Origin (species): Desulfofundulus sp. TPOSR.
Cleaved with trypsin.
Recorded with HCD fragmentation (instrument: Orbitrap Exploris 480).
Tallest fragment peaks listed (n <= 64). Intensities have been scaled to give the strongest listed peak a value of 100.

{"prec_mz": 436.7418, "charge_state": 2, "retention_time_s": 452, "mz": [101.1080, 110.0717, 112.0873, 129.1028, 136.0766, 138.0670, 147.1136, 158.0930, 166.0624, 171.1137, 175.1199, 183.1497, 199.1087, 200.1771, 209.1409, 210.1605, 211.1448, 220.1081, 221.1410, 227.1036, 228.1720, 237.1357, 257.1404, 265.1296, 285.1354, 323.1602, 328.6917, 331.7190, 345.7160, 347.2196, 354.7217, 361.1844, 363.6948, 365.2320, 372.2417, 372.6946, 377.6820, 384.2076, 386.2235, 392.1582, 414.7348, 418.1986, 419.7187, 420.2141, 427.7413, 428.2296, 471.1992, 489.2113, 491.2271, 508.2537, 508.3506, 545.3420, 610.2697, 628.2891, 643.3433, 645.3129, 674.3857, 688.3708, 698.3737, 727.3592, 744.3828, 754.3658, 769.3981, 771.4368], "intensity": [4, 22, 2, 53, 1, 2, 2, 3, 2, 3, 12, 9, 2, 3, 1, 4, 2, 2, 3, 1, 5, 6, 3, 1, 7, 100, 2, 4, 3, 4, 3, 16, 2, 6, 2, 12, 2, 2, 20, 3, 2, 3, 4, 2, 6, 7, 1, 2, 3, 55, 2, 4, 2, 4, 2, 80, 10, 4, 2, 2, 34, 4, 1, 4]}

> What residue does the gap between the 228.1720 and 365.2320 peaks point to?
The gap amounts to 137.0600; the matching residue is histidine (H) at residue mass 137.0589.

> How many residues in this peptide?
Number of residues: 7.

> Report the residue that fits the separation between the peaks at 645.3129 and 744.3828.
Taking the difference yields 99.0699, in agreement with valine (V), residue mass 99.0684.

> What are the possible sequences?
KVHFGER (almost certain, 99%)

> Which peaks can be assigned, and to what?
a1 101.1080 | imm. H 110.0717 | imm. R-NH3 112.0873 | y1-NH3 158.0930 | y1 175.1199 | a2 200.1771 | int(VH-CO) 209.1409 | b2-H2O 210.1605 | b2-NH3 211.1448 | b2 228.1720 | int(VH) 237.1357 | int(HF-CO) 257.1404 | int(HF) 285.1354 | y5++ 323.1602 | b3-H2O 347.2196 | y3 361.1844 | b3 365.2320 | y6++ 372.6946 | int(VHF) 384.2076 | parent-H2O++ 427.7413 | parent-NH3++ 428.2296 | int(HFGE) 471.1992 | y4-NH3 491.2271 | y4 508.2537 | y5-NH3 628.2891 | y5 645.3129 | y6-NH3 727.3592 | y6 744.3828

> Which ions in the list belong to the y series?
y1, y3, y4, y5 and y6.

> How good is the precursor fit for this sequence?
The deviation from the calculated m/z of 436.7405 is +3.0 ppm.

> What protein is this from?
Ferredoxin (GFC01_07275, A0A6N7IPW3, Desulfofundulus thermobenzoicus), residues 44 to 50 (not unique: other genes encoding it, 1).

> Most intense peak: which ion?
You are looking at y5++ at m/z 323.1602, which corresponds to the last 5 residues (HFGER), charge 2+.